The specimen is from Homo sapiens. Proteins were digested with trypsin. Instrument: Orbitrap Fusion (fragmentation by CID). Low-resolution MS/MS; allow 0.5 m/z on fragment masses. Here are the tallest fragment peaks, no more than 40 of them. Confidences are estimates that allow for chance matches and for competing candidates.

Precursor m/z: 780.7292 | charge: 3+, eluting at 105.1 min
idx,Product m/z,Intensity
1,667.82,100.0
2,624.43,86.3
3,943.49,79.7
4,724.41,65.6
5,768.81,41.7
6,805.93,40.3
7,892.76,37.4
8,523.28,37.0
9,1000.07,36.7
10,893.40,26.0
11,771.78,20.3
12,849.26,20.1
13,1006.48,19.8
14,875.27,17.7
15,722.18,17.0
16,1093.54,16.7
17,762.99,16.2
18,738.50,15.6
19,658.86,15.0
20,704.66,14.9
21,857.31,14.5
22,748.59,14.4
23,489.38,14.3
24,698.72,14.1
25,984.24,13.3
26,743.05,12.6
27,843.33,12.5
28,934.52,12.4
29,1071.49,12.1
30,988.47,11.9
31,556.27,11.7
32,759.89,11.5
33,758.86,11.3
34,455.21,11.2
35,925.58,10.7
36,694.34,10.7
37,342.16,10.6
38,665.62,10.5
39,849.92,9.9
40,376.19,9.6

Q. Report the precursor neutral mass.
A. Using (m/z − 1.00728) × 3, the mass is 2339.166 Da.

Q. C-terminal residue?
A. Lysine, written K.

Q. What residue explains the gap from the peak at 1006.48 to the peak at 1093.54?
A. The observed gap, 87.06, agrees with the residue mass of serine (S), 87.03.

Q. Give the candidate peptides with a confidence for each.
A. DLLLTSSYLSDSGSTGEHTK(+229.16)
How sure: secure

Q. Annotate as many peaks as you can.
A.
* 376.19 = y1
* 988.47 = y7
* 523.28 = y8++
* 624.43 = y10++
* 667.82 = y11++
* 724.41 = y12++
* 805.93 = y13++
* 849.26 = y14++
* 892.76 = y15++
* 943.49 = y16++
* 1000.07 = y17++
* 342.16 = b3
* 455.21 = b4
* 556.27 = b5
* 893.40 = b8
* 1006.48 = b9
* 1093.54 = b10
* 934.52 = y16-H2O++

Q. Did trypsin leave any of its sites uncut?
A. None.

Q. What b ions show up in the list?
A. b3, b4, b5, b8, b9 and b10.

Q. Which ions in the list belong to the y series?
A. y1, y7, y8, y10, y11, y12, y13, y14, y15, y16 and y17.

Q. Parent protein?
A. Amino acid transporter heavy chain SLC3A2 (SLC3A2, P08195), residues 397 to 416.